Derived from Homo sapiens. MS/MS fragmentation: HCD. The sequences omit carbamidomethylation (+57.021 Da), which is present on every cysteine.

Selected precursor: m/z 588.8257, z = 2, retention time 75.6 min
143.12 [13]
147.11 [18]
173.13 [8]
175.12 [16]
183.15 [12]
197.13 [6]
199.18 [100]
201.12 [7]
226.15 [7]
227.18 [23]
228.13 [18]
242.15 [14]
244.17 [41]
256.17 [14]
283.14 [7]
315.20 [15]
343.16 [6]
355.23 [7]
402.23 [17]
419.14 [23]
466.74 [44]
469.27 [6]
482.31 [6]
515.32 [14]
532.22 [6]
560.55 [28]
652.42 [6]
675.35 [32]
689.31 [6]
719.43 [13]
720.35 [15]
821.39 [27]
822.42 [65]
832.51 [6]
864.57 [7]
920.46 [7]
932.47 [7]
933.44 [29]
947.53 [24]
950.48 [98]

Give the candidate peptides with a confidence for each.
1. LIQFCLSAPK (99%)

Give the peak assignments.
[(147.11, "y1+"), (173.13, "internal LS-CO"), (199.18, "a2+"), (201.12, "internal LS"), (226.15, "y2-H2O+"), (227.18, "b2+"), (242.15, "internal IQ"), (244.17, "y2+"), (315.20, "y3+"), (355.23, "b3+"), (402.23, "y4+"), (466.74, "y8-H2O++"), (515.32, "y5+"), (675.35, "y6+"), (822.42, "y7+"), (932.47, "y8-H2O+"), (933.44, "y8-NH3+"), (950.48, "y8+")]

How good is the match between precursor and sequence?
The calculated m/z is 588.8259, so the error is -0.4 ppm.

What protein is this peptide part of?
T-complex protein 1 subunit delta (CCT4, P50991), residues 248 to 257.